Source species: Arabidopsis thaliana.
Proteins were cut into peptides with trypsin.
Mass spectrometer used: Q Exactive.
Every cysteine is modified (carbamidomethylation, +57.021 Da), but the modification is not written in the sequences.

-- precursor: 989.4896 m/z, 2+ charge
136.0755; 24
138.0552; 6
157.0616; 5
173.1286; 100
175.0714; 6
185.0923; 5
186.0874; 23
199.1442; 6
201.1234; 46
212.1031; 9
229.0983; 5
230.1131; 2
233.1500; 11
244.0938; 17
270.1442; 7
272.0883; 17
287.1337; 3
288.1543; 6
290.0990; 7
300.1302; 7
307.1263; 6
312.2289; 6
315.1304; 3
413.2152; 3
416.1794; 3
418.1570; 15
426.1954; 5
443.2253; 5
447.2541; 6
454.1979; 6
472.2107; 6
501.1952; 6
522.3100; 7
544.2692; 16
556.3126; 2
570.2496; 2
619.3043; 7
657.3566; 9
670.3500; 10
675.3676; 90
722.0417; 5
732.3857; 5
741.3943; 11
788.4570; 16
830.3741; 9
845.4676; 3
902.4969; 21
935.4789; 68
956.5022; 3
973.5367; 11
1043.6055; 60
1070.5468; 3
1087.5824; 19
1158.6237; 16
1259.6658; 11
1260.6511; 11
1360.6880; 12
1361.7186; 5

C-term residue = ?
Leucine or isoleucine, i.e. L/I.

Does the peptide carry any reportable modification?
None.

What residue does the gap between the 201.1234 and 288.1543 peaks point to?
The peaks are 87.0309 apart, matching serine (S) with residue mass 87.0320.

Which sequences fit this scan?
1) SISSDQTTANANIKEGQTI, almost certain

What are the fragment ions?
233.15  y2
675.37  y6
788.46  y7
902.50  y8
973.54  y9
1087.58  y10
1158.62  y11
1259.67  y12
1360.69  y13
201.12  b2
288.15  b3
657.36  y6-H2O
956.50  y9-NH3
1070.55  y10-NH3
270.14  b3-H2O
472.21  b5-H2O
173.13  a2
157.06  int SS-H2O
175.07  int SS
186.09  int AN
212.10  int QT-H2O
230.11  int QT
244.09  int DQ
272.09  int SSD-H2O
287.13  int TAN
290.10  int SSD
300.13  int NAN
315.13  int EGQ
413.22  int NANI
416.18  int EGQT
418.16  int SSDQ
443.23  int KEGQ